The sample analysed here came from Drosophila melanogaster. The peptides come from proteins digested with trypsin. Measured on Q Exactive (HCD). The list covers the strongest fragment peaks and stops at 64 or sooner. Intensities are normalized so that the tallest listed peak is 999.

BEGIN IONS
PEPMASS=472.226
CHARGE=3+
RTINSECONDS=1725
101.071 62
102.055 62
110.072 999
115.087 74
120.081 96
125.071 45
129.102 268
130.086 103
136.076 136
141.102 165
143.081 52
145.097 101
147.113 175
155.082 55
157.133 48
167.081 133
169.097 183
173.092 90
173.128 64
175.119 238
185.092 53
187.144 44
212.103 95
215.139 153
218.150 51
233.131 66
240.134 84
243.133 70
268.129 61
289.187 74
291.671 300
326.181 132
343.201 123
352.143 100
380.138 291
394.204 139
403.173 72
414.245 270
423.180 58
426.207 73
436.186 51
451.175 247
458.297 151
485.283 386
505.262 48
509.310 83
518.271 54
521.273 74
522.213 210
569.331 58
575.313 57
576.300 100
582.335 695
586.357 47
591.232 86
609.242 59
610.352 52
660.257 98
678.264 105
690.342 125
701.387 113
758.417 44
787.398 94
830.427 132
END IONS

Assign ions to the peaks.
101.071 = Imm-Q | 110.072 = Imm-H | 115.087 = internal AA-CO | 141.102 = internal PA-CO | 143.081 = internal AA | 169.097 = internal PA | 175.119 = y1 | 240.134 = internal PAA | 291.671 = y6^2 | 326.181 = y3-NH3 | 352.143 = a3 | 380.138 = b3 | 414.245 = y4 | 423.180 = a4 | 451.175 = b4 | 485.283 = y5 | 518.271 = y11^2 | 522.213 = b5 | 582.335 = y6 | 591.232 = b6-H2O | 609.242 = b6 | 678.264 = b7-H2O

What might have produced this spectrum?
(pyro)-QMHAASSHPAAPAR
Assignment confidence: high, 99%